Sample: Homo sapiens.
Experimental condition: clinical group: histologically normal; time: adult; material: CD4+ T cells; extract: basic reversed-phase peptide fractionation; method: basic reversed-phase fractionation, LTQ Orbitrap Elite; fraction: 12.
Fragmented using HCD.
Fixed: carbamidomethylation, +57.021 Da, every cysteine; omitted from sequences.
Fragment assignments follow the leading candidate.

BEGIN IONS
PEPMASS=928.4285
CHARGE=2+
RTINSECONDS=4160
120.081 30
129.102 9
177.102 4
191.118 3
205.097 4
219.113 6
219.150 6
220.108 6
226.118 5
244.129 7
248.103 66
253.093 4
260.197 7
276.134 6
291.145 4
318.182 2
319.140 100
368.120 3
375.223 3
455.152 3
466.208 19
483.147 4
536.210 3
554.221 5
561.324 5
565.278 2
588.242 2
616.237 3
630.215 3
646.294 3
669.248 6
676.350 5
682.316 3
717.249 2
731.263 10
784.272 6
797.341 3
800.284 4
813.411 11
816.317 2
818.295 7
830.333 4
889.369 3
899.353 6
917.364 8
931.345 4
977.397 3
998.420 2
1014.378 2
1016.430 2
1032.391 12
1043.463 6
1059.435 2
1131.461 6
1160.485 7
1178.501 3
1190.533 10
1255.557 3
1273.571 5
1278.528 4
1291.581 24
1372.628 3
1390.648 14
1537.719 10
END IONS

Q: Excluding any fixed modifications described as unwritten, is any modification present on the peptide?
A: Yes. The peptide carries the following: carbamylation on the N-terminus.

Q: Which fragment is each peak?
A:
260.197	y2
375.223	y3
561.324	y5
676.350	y6
813.411	y7
1190.533	y10
1291.581	y11
646.294	y11++
1390.648	y12
1537.719	y13
248.103	b2
319.140	b3
466.208	b4
565.278	b5
1273.571	y11-H2O
1372.628	y12-H2O
220.108	a2
291.145	a3
191.118	int. FA-CO
219.113	int. FA
244.129	int. DK
253.093	int. DH
318.182	int. AFV
368.120	int. DDH
455.152	int. DHDS
483.147	int. DDHD
120.081	immonium F

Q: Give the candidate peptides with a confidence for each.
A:
#1 (+43.01)-GFAFVTFDDHDSVDKI	0.99

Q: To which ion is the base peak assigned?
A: That peak, m/z 319.140, is b3: the first 3 residues (GFA), charge 1+.

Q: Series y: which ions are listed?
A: y2, y3, y5, y6, y7, y10, y11, y12 and y13.

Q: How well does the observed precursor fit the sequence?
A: Referenced to the computed m/z of 928.4285, the error is 0.0 ppm.

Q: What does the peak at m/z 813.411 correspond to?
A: m/z 813.411 = y7; the last 7 residues (HDSVDKI), charge 1+.